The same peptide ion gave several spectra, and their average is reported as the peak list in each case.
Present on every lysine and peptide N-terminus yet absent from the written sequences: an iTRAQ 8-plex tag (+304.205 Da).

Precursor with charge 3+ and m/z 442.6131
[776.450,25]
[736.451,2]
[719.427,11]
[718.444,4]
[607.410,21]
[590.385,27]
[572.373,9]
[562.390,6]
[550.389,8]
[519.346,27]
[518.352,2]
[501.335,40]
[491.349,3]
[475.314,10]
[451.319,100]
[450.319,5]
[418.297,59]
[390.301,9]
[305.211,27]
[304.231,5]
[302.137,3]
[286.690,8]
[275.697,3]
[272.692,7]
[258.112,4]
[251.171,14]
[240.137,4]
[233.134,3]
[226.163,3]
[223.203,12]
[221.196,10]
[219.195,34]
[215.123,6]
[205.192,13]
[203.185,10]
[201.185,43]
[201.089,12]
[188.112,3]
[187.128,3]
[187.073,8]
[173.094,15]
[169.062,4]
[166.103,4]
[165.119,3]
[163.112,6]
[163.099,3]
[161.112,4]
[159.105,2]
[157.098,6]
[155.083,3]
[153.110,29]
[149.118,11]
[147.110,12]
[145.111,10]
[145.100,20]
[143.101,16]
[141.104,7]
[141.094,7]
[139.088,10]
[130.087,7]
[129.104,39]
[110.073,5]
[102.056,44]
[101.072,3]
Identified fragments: y1 (451.319), y1++ (226.163), y2 (550.389), y2++ (275.697), y3 (607.410), y4 (736.451), b1 (418.297), b2 (519.346), b3 (590.385), b4 (719.427), b5 (776.450), y4-H2O (718.444), b2-H2O (501.335), b3-H2O (572.373), a1 (390.301), a2 (491.349), a3 (562.390), int GV-CO (129.104), int TA-CO (145.100), int TA-H2O (155.083), int GV (157.098), int EG-H2O (169.062), int TA (173.094), int EG (187.073), int AE (201.089), int AEG (258.112), int TAE (302.137), imm E (102.056), intact tag (305.211)
Top candidate: LTAEGVK (99%)
Modified residues: only the fixed ones
Molecular formula: C45[13C]14H104N14[15N]2O17
Explained intensity: 62%
Cleavages seen: 6 of 6
Order taken from the database: none

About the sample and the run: The specimen is from Escherichia coli. Fragmented using HCD.